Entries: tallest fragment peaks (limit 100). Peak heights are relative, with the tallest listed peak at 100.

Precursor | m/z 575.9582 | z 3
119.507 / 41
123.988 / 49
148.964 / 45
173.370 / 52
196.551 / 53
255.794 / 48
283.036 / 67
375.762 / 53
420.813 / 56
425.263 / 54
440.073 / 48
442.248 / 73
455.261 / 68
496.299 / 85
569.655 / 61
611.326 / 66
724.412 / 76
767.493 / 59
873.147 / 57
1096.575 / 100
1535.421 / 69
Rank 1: IC[+57.0215]DQISDAVLDAHLR - 0.90
Modifications: carbamidomethylation on C2; Calculated mass: 1724.8516 Da; Bonds covered: 5 of 14
Assigned peaks: 425.263: y3; 496.299: y4; 611.326: y5; 724.412: y6; 1096.575: y10

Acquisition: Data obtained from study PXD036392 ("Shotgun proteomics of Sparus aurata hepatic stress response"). Sample species: Sparus aurata. Digestion: trypsin. Recorded on Q Exactive.